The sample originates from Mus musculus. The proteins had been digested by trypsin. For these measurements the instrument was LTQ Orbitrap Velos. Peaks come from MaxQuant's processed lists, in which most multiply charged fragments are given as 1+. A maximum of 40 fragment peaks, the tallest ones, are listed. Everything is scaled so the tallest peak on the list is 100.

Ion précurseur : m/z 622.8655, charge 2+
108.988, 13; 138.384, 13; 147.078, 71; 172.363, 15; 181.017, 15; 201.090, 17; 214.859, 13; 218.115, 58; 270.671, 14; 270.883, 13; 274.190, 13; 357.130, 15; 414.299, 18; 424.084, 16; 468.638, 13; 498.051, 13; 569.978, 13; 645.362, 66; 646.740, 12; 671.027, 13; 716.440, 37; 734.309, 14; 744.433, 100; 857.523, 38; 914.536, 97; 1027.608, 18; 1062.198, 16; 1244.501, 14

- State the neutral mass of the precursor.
  M = (m/z − 1.00728) × 2 = 1243.716 Da.

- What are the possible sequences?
  [TMT6plex]-LAC[Propionamide]GVIGIAQ - confident

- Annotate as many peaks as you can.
  - 147.08: y1
- 218.12: y2
- 414.30: b2
- 645.36: b4
- 744.43: b5
- 857.52: b6
- 914.54: b7
- 1027.61: b8
- 201.09: y2-NH3
- 716.44: a5